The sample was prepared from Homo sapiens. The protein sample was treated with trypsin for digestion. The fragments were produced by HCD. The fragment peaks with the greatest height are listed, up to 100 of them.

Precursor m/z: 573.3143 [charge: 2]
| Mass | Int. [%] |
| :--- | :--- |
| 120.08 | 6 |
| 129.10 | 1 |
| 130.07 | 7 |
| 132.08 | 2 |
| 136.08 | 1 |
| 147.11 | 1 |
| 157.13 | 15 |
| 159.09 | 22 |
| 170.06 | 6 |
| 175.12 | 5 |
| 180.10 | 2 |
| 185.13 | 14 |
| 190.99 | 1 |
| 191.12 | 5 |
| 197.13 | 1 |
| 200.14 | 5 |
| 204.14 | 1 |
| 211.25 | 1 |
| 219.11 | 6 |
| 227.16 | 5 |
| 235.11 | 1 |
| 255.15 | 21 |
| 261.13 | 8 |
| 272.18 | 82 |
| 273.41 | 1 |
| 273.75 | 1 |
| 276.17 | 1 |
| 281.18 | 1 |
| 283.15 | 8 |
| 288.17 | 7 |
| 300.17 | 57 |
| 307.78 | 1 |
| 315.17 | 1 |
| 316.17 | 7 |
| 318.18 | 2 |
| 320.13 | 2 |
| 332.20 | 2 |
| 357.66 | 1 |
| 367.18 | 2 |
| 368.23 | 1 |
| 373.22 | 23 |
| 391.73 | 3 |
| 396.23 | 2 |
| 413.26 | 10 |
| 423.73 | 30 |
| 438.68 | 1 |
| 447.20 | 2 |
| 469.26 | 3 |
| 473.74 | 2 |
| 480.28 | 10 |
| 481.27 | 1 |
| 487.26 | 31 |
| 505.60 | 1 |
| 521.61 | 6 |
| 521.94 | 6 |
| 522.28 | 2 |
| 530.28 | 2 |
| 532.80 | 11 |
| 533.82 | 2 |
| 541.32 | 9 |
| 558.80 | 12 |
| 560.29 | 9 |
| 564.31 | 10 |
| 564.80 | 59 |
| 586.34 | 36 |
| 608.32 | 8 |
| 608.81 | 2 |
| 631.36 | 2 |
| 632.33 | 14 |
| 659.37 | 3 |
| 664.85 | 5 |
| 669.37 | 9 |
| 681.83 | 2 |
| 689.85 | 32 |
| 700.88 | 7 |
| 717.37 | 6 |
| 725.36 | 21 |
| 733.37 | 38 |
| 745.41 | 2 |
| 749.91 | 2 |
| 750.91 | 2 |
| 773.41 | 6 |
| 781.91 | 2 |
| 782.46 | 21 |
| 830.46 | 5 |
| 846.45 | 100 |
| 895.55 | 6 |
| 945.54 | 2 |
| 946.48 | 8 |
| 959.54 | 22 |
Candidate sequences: {"WLLM(ox)VNPTR": 0.99}
Mods: oxidation on M4
Elemental formula: C52H84N14O13S
Calculated monoisotopic mass: 1144.6063 Da
Error: +6.8 ppm
Protein match: NUAK family SNF1-like kinase 2 (NUAK2, Q9H093)
Order taken from the database: none
Annotation:
y1	175.12
y2	276.17
y3	373.22
y4	487.26
y5	586.34
y6	733.37
y6^2+	367.18
y7	846.45
y7^2+	423.73
y8	959.54
y8^2+	480.28
b2	300.17
b3	413.26
b4	560.29
b5	659.37
b6	773.41
y4-H2O	469.26
y6-CH4SO	669.37
y7-CH4SO	782.46
y7-CH4SO^2+	391.73
a2	272.18
a5	631.36
precursor-CH4SO^2+	541.32
precursor-H2O^2+	564.31
precursor-NH3^2+	564.80
LM(ox) internal	261.13
imm. W	159.09